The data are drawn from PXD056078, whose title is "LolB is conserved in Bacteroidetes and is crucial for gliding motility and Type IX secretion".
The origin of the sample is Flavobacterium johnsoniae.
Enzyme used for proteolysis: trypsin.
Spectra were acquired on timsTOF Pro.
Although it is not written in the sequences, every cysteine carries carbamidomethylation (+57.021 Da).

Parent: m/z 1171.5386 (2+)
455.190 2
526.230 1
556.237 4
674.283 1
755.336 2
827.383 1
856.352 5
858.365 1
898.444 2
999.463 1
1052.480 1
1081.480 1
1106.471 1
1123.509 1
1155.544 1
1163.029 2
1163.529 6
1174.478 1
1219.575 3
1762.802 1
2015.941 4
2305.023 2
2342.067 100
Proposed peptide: YYQADNTPVAGYTAATVYMDK (prob. 99%)
Chemical formula: C105H152N24O35S; Precursor mass error: +2.3 ppm; Share of listed intensity explained: 93%; Source protein: TonB-dependent Receptor Plug Domain (SAMN05444388_10978, A0A1M5S0F2); Protein positions: 773-793; Observed mass: 2341.063 Da
Interpreted peaks:
  455.190 b3
  526.230 b4
  556.237 y4
  827.383 y7
  856.352 b7
  898.444 y8
  999.463 y9
  1052.480 b9
  1081.480 y20-NH3^2
  1106.471 b10-NH3
  1123.509 b10
  1163.029 parent-NH3^2
  1163.529 parent-NH3^2 M+1
  1219.575 y11
  2015.941 y19
  2342.067 parent